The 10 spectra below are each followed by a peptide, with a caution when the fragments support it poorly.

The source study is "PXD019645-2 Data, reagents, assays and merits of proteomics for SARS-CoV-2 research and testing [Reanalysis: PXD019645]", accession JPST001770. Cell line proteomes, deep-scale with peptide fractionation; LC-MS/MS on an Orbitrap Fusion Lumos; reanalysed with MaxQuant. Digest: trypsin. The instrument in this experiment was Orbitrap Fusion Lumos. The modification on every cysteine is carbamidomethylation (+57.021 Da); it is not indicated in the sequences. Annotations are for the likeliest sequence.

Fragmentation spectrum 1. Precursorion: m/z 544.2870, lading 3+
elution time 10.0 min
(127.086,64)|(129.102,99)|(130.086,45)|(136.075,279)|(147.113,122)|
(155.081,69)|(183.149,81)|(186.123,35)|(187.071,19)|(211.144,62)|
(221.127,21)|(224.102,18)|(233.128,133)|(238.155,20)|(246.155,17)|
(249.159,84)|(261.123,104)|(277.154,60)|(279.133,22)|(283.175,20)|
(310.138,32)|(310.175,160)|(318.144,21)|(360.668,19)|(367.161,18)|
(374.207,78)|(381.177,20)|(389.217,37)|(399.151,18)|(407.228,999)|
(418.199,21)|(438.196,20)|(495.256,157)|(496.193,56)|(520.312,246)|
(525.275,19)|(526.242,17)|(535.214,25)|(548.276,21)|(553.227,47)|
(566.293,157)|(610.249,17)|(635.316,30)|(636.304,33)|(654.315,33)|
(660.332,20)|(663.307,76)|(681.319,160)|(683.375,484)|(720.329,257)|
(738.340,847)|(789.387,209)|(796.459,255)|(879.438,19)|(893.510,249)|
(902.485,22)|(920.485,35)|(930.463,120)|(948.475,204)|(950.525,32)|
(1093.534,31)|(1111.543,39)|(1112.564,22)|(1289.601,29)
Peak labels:
- 407.228: y3
- 738.340: b8
- 683.375: y5
- 136.075: immonium Y
- 720.329: b8-H2O
- 796.459: y6
- 893.510: y7
- 520.312: y4
- 948.475: b10
- 310.175: y2
- 681.319: b7
- 566.293: b6
- 495.256: b5
- 233.128: int. PY-CO
- 147.113: y1
- 930.463: b10-H2O
- 261.123: int. PY
- 129.102: y1-H2O
- 249.159: int. LY-CO
- 183.149: int. PL-CO
- 374.207: int. PLY
- 663.307: b7-H2O
- 155.081: int. GP
- 127.086: int. GP-CO
- 211.144: int. PL
- 277.154: int. LY
- 553.227: int. PPDADG
- 130.086: y1-NH3
- 1111.543: b11
- 389.217: y3-H2O
- 186.123: b2
- 920.485: a10
- 310.138: int. PPD
- 950.525: y8
- 1093.534: b11-H2O
- 418.199: b9^2
- 548.276: b6-H2O
- 283.175: b3
- 381.177: int. PPDA
- 360.668: b8-H2O^2
- 187.071: int. DA
- 399.151: int. PDAD
- 367.161: int. GPPD
Candidates, best first:
* KGPPDADGPLYLPYK | 99%
Precursor mass error: -0.7 ppm; Matched intensity: 90%; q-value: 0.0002; Order taken from the database: K1-G2, P4-D5

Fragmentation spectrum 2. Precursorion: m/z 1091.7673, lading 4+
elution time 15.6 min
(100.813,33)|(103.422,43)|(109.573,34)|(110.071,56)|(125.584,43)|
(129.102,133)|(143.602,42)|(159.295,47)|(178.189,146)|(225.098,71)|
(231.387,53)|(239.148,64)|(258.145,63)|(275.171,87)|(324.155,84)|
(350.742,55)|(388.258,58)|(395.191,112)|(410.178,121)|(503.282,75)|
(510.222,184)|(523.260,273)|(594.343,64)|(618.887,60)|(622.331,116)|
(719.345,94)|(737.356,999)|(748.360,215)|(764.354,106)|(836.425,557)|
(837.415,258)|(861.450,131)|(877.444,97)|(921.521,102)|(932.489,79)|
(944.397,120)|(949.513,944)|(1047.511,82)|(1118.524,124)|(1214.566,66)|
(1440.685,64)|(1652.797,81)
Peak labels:
- 737.356: b7
- 949.513: b9
- 836.425: b8
- 523.260: b5
- 748.360: y7
- 510.222: int. PPEAD
- 129.102: y1-H2O
- 861.450: y8
- 1118.524: b21-H2O^2
- 410.178: b4
- 622.331: b6
- 395.191: int. PPEA
- 921.521: a9
- 719.345: b7-H2O
- 275.171: y2
- 324.155: int. PPE
- 1047.511: y10
- 932.489: b9-NH3
- 503.282: y4
- 225.098: b2
- 1440.685: y13
- 258.145: y2-NH3
- 388.258: y3
- 110.071: immonium H
Candidates, best first:
* HSNALVDVLPPEADSSIM[Oxidation]M[Oxidation]LTSDQKPDVMYADIGGMDIQK | 60%
* HSNALVDVLPPEADSSIMM[Oxidation]LTSDQKPDVM[Oxidation]YADIGGMDIQK | 15%
* HSNALVDVLPPEADSSIM[Oxidation]MLTSDQKPDVM[Oxidation]YADIGGMDIQK | 15%
Same sequence; the site is what is uncertain.

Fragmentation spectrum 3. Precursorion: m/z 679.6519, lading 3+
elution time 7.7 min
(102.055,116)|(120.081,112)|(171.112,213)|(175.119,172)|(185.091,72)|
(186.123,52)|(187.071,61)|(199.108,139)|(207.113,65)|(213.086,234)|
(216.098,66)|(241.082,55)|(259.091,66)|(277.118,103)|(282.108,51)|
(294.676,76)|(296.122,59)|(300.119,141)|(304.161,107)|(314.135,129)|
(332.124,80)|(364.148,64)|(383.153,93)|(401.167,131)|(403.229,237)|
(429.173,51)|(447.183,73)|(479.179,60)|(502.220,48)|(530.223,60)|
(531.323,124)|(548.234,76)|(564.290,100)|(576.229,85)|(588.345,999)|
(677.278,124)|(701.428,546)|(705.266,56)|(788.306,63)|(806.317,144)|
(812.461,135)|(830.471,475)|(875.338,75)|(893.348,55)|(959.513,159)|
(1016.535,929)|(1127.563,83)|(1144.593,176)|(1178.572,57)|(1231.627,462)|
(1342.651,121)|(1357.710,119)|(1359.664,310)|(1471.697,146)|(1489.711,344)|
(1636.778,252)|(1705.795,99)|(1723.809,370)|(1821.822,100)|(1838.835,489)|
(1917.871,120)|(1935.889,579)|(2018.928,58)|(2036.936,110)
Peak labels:
- 588.345: y5
- 1016.535: y9
- 1935.889: y17
- 701.428: y6
- 1838.835: y16
- 830.471: y7
- 1231.627: y11
- 1723.809: y15
- 1489.711: y13
- 1636.778: y14
- 403.229: y3
- 213.086: int. PD
- 171.112: a2
- 1144.593: y10
- 175.119: y1
- 959.513: y8
- 1471.697: y13-H2O
- 806.317: b7
- 300.119: int. PDS
- 199.108: b2
- 812.461: y7-H2O
- 401.167: b4
- 314.135: b3
- 677.278: b6
- 531.323: y4
- 1342.651: y12-H2O
- 1917.871: y17-H2O
- 102.055: immonium E
- 120.081: immonium F
- 2036.936: precursor
- 304.161: y2
- 277.118: int. FE
- 1821.822: y16-NH3
- 564.290: y10-NH3^2
- 1705.795: y15-H2O
- 383.153: b4-H2O
- 576.229: int. PDSFE
- 1127.563: y10-NH3
- 548.234: b5
- 294.676: y5^2
- 875.338: b8-H2O
- 447.183: int. PDSF
- 185.091: int. PD-CO
- 216.098: int. SQ
- 259.091: int. EE
- 364.148: int. SFE
- 788.306: b7-H2O
- 187.071: int. GE
- 530.223: b5-H2O
- 479.179: int. DSFE
- 296.122: b3-H2O
- 241.082: int. EE-H2O
- 893.348: b8
- 186.123: int. GK
- 282.108: int. PDS-H2O
Candidates, best first:
* TPDSFEESQGEEIGKVER | 99%
Precursor mass error: +0.2 ppm; Matched intensity: 92%; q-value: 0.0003; Order taken from the database: none

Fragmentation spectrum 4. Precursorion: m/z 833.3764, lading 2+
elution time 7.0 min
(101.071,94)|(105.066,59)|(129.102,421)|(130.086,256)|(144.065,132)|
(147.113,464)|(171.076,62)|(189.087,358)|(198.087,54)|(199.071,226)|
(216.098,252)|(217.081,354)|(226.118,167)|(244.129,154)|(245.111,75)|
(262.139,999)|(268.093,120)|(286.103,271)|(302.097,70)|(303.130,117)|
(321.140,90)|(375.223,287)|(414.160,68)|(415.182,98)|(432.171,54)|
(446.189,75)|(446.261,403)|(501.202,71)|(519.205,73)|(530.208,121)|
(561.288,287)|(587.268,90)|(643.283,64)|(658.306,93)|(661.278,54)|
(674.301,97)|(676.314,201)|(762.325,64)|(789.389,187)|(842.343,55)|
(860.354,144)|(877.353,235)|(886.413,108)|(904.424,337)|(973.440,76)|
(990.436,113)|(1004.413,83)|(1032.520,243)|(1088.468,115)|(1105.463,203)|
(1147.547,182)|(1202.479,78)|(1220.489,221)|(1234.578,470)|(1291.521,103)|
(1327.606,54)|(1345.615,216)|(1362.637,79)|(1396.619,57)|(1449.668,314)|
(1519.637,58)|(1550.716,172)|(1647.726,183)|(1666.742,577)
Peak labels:
- 262.139: y2
- 1234.578: y11
- 147.113: y1
- 129.102: y1-H2O
- 446.261: y4
- 189.087: a2
- 217.081: b2
- 904.424: y8
- 1449.668: y13
- 375.223: y3
- 561.288: y5
- 286.103: b3-H2O
- 130.086: y1-NH3
- 216.098: int. SQ
- 1032.520: y9
- 877.353: b8
- 199.071: b2-H2O
- 1220.489: b11
- 1345.615: y12-NH3
- 1105.463: b10
- 676.314: y6
- 1147.547: y10
- 1550.716: y14
- 244.129: y2-H2O
- 303.130: int. SQS
- 990.436: b9
- 886.413: y8-H2O
- 1291.521: b12
- 415.182: int. LDDA
- 101.071: immonium Q
- 658.306: y6-H2O
- 1362.637: y12
- 1202.479: b11-H2O
- 446.189: int. SDKD
- 245.111: y2-NH3
- 519.205: b5
- 302.097: int. DDA
- 414.160: b4-H2O
- 762.325: b7
- 1519.637: b14
- 198.087: int. SQ-H2O
- 432.171: b4
Candidates, best first:
* DTSQSDKDLDDALDK | 99%
Precursor mass error: +0.3 ppm; Matched intensity: 77%; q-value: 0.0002; Order taken from the database: none

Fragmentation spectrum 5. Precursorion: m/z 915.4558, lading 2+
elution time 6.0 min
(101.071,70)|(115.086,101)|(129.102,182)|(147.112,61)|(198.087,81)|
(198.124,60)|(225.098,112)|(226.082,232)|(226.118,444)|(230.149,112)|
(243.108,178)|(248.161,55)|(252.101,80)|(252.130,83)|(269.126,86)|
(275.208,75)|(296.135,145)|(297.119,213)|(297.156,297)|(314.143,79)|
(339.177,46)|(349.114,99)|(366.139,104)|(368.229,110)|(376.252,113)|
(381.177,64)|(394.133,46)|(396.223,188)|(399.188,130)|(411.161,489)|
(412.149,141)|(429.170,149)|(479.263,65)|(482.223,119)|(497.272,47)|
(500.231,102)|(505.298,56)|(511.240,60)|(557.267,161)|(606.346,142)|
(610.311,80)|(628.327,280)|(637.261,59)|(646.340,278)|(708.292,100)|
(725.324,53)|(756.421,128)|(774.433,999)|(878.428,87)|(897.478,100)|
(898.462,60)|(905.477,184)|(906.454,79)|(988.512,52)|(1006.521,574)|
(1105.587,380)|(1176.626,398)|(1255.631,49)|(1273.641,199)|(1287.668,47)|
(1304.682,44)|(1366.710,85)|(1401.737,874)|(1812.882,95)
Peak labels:
- 774.433: y7
- 1401.737: y13
- 1006.521: y9
- 411.161: b4-H2O
- 226.118: int. PQ
- 1176.626: y11
- 1105.587: y10
- 297.156: int. PQA
- 628.327: int. PATETK
- 226.082: b2-NH3
- 297.119: b3-NH3
- 396.223: int. PQAV
- 905.477: y8
- 129.102: y1-H2O
- 243.108: b2
- 429.170: b4
- 296.135: b3-H2O
- 606.346: y5
- 412.149: b4-NH3
- 399.188: int. PATE
- 756.421: y7-H2O
- 376.252: y3
- 230.149: int. TK
- 225.098: b2-H2O
- 500.231: int. PATET
- 708.292: b7-NH3
- 314.143: b3
- 906.454: precursor-H2O^2
- 275.208: y2
- 101.071: a1
- 147.112: y1
- 198.124: int. PQ-CO
- 637.261: b6-NH3
- 505.298: y4
- 725.324: b7
- 988.512: y9-H2O
- 1287.668: y12-NH3
- 497.272: int. PQAVT
- 1304.682: y12
Candidates, best first:
* QNADPQAVTMPATETKK | 99%
Precursor mass error: -1.0 ppm; Matched intensity: 77%; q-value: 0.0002; Order taken from the database: Q1-N2, P11-A12

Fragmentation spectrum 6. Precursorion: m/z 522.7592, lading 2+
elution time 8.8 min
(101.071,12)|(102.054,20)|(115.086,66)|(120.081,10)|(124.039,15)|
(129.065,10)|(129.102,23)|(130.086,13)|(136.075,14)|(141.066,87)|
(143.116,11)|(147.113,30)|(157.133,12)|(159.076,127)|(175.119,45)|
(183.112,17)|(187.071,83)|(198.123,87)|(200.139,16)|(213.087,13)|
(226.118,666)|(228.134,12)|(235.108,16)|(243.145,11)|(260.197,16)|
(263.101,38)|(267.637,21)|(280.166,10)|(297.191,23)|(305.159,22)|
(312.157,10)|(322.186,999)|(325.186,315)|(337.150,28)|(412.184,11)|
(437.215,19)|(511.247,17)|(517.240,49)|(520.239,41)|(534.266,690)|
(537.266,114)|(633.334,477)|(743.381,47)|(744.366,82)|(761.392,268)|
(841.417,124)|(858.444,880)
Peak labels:
- 322.186: y2
- 858.444: y7
- 534.266: y4
- 226.118: int. PQ
- 633.334: y5
- 325.186: int. PQV
- 761.392: y6
- 159.076: a2
- 841.417: y7-NH3
- 537.266: int. PQVPD
- 198.123: int. PQ-CO
- 187.071: b2
- 744.366: y6-NH3
- 517.240: y4-NH3
- 743.381: y6-H2O
- 175.119: y1
- 263.101: int. DF
- 305.159: y2-NH3
- 267.637: y4^2
- 102.054: immonium E
- 437.215: y3
- 511.247: b5
- 235.108: int. DF-CO
- 200.139: int. QV-CO
- 213.087: int. PD
- 228.134: int. QV
- 101.071: immonium Q
- 412.184: b4
- 312.157: int. VPD
- 120.081: immonium F
Candidates, best first:
* GEPQVPDFR | 99%
Precursor mass error: +0.2 ppm; Matched intensity: 93%; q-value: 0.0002; Order taken from the database: G1-E2

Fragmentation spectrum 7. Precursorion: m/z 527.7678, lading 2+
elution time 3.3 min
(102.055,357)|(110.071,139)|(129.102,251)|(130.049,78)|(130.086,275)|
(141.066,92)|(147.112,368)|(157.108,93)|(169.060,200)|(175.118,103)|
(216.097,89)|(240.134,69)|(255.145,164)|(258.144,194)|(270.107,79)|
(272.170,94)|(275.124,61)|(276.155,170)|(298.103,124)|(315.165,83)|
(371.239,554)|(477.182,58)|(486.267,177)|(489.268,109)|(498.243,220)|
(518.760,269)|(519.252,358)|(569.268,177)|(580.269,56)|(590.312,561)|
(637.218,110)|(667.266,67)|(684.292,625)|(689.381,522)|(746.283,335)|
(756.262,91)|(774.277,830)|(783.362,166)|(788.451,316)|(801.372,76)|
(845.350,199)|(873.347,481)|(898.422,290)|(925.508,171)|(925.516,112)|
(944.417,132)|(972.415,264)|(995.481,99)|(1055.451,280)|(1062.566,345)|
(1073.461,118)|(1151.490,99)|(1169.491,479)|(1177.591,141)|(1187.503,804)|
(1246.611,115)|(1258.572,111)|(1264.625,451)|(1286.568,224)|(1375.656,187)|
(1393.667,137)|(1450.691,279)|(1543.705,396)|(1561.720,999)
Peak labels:
- 684.292: b6
- 371.239: y3
- 519.252: precursor-NH3^2
- 102.055: immonium E
- 898.422: y8
- 518.760: precursor-H2O^2
- 569.268: b5
- 486.267: y4
- 783.362: b7
- 255.145: y2-NH3
- 175.118: y1
- 272.170: y2
- 157.108: y1-H2O
- 801.372: y7
- 667.266: b6-NH3
Candidates, best first:
* RPAEDDVPR | 99%
Precursor mass error: +0.7 ppm; Matched intensity: 23%; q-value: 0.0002; Order taken from the database: A3-D5
Likely also present: EGESDHHVVTNVEK [z=3] - y1 147.112, y2 276.155, y4 489.268, y5 590.312, y6 689.381, y7 788.451, y8 925.508, y9 1062.566, y10 1177.591, y11 1264.625, y12 1393.667, y13 1450.691

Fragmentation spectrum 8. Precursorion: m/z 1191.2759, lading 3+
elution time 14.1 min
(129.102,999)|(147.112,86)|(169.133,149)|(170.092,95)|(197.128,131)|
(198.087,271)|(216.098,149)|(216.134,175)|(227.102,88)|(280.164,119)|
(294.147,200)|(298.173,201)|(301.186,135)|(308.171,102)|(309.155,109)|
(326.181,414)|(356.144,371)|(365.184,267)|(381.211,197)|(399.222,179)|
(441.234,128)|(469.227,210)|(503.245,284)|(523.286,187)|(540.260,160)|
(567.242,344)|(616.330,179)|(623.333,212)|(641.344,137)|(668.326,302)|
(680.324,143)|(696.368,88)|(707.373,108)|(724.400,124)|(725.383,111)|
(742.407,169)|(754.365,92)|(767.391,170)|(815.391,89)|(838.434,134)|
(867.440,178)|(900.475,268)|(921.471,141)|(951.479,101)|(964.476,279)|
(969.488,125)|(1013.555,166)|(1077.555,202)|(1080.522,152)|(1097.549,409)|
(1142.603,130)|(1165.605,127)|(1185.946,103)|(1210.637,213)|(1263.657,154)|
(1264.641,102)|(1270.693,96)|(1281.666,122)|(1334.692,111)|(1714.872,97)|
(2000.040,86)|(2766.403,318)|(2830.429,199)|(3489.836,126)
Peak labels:
- 129.102: y1-H2O
- 326.181: b3-H2O
- 1097.549: b10
- 356.144: int. PEE
- 567.242: y5
- 2766.403: y27-CH4SO
- 668.326: int. PEEIAQ
- 503.245: y5-CH4SO
- 964.476: y9
- 198.087: b2-H2O
- 900.475: y9-CH4SO
- 365.184: y3
- 1210.637: b11
- 469.227: int. PEEI
- 1077.555: y10
- 298.173: int. PVT
- 294.147: y2
- 2830.429: y27
- 523.286: b5-NH3
- 399.222: int. PVTT
- 616.330: y6-CH4SO
- 216.134: int. SK
- 742.407: b7
- 1013.555: y10-CH4SO
- 1263.657: b12-H2O
- 1080.522: b10-NH3
- 216.098: b2
- 169.133: int. PV-CO
- 680.324: y6
- 641.344: b12^2
- 301.186: y3-CH4SO
- 197.128: int. PV
- 1142.603: y11-CH4SO
- 724.400: b7-H2O
- 1281.666: b12
- 280.164: int. PVT-H2O
- 725.383: b7-NH3
- 1334.692: y12
- 1264.641: b12-NH3
- 951.479: b9-NH3
- 1270.693: y12-CH4SO
- 696.368: b13-H2O^2
- 227.102: int. PE
- 147.112: y1
Candidates, best first:
* QSKPVTTPEEIAQVATISANGDKEIGNIISDAM[Oxidation]K | 90%
Precursor mass error: -0.8 ppm; Matched intensity: 78%; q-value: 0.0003; Order taken from the database: Q1-S2, K3-T7, P8-E10, Q13-D22, K23-E24, G26-I28, S30-D31

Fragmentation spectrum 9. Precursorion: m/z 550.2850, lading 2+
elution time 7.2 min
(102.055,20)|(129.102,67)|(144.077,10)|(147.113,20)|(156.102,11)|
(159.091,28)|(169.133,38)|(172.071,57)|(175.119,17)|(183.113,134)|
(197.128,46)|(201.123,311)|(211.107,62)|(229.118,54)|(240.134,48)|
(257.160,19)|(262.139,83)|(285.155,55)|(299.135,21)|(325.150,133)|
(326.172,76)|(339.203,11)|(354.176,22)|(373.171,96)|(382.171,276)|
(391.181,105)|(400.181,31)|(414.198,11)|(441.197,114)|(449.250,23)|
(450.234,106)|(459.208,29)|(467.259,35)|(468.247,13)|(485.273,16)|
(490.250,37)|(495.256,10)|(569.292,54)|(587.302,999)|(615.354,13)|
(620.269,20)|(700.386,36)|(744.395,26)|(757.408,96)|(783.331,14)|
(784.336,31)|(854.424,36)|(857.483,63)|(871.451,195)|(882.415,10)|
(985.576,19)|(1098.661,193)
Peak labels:
- 587.302: y5
- 201.123: a2
- 382.171: b4-H2O
- 871.451: y8
- 325.150: b3-H2O
- 441.197: int. PVED
- 391.181: y3
- 373.171: y3-H2O
- 757.408: y7
- 262.139: y2
- 326.172: int. PVE
- 129.102: y1-H2O
- 211.107: b2-H2O
- 172.071: int. NG
- 285.155: int. NGI
- 569.292: y5-H2O
- 229.118: b2
- 197.128: int. PV
- 169.133: int. PV-CO
- 490.250: y4
- 700.386: y6
- 854.424: y8-NH3
- 400.181: b4
- 147.113: y1
- 102.055: a1
- 144.077: int. NG-CO
- 495.256: b5-H2O
Candidates, best first:
* EVNGIPVEDK | 99%
Precursor mass error: -0.2 ppm; Matched intensity: 77%; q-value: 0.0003; Order taken from the database: E1-V2

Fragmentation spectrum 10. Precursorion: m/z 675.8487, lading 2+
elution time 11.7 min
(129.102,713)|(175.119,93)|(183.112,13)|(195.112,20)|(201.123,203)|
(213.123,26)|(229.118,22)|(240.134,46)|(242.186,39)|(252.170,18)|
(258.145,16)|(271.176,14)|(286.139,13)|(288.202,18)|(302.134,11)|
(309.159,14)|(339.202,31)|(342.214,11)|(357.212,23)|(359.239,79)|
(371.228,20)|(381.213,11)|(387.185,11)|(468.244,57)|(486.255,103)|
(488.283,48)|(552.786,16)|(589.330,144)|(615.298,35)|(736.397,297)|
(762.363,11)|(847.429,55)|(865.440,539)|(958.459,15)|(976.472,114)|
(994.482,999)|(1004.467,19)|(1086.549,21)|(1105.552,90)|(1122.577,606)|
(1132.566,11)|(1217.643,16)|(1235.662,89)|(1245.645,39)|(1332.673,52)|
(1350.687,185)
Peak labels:
- 994.482: y8
- 1122.577: y9
- 865.440: y7
- 736.397: y6
- 201.123: a2
- 1350.687: precursor
- 589.330: y5
- 976.472: y8-H2O
- 486.255: b4
- 175.119: y1
- 1105.552: y9-NH3
- 1235.662: y10
- 359.239: y3
- 468.244: b4-H2O
- 847.429: y7-H2O
- 488.283: y4
- 240.134: int. KE-H2O
- 242.186: int. LK
- 615.298: b5
- 339.202: b3-H2O
- 357.212: b3
- 229.118: b2
- 371.228: int. LKE
- 288.202: y2
- 258.145: int. KE
- 552.786: y9-H2O^2
- 1217.643: y10-H2O
- 271.176: y2-NH3
- 387.185: int. KEE
- 342.214: y3-NH3
- 762.363: b6
- 302.134: int. TEA
Candidates, best first:
* DLKEEFTEALR | 99%
Precursor mass error: +0.1 ppm; Matched intensity: 80%; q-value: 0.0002; Order taken from the database: none